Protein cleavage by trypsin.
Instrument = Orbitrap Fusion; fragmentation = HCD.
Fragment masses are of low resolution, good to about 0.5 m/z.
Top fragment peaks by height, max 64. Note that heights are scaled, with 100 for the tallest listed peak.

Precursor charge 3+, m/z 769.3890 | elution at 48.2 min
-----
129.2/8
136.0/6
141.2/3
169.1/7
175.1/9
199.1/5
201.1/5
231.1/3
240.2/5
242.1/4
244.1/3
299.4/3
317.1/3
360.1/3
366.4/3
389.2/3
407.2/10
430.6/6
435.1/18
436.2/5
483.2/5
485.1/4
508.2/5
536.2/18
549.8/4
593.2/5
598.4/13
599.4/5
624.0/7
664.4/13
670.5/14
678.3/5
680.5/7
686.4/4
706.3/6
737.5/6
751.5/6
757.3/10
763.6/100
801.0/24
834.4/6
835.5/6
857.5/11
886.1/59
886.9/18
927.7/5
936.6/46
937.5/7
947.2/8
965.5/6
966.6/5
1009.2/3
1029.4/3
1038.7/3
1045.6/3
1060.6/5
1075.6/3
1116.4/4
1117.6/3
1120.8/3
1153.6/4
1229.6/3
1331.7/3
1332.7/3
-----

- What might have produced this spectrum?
  (-17.03)-QGEHTGIQLILSGEESQRGQR
Confidence in the match: 99%

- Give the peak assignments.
  175.1 y(1)+; 360.1 y(3)+; 366.4 y(6)++; 680.5 y(12)++; 801.0 y(14)++; 857.5 y(15)++; 886.1 y(16)++; 936.6 y(17)++; 670.5 y(18)+++; 169.1 b(2)+; 435.1 b(4)+; 536.2 b(5)+; 593.2 b(6)+; 706.3 b(7)+; 834.4 b(8)+; 1060.6 b(10)+; 1229.6 y(11)-NH3+; 664.4 y(18)-H2O+++; 407.2 a(4)+; 678.3 a(7)+; 763.6 precursor-H2O+++; 436.2 b(4)+ isotope

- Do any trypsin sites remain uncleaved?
  1: after R18.

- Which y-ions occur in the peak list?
  y1, y3, y6, y12, y14, y15, y16, y17 and y18.

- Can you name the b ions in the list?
  b2, b4, b5, b6, b7, b8 and b10.